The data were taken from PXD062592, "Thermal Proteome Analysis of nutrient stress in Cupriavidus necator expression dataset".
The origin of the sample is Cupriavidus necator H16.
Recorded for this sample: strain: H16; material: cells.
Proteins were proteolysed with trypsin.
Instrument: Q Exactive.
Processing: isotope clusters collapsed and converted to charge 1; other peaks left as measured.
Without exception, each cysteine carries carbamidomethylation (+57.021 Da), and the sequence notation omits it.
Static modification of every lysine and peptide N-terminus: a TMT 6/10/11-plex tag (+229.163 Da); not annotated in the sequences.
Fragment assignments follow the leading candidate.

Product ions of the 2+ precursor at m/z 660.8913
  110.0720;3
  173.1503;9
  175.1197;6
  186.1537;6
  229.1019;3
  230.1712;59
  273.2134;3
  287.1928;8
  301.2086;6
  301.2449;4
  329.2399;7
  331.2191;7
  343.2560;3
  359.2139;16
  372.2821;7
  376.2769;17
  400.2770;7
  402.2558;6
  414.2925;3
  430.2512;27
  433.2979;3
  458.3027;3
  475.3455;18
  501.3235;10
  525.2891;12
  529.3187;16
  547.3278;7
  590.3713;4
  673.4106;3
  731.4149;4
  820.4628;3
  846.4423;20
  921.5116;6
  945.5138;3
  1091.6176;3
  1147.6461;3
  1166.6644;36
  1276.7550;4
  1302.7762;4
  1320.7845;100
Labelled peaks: 376.2769 is y1+; 475.3455 is y2+; 590.3713 is y3+; 820.4628 is y5+; 921.5116 is y6+; 287.1928 is b1+; 400.2770 is b2+; 501.3235 is b3+; 731.4149 is b5+; 846.4423 is b6+; 945.5138 is b7+; 372.2821 is a2+; 1320.7845 is precursor+; 230.1712 is intact tag
Possible peptides:
#1 GITTEDVK - 99%
Chemical formula: C52[13C]8H103N11[15N]2O19
Calculated mass: 1319.7702 Da
Bonds covered: 6 of 7
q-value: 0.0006
Protein match: Efflux pump membrane transporter (acrB6, Q0K6E6)
Residues: 200-207
Order taken from the database: T4-E5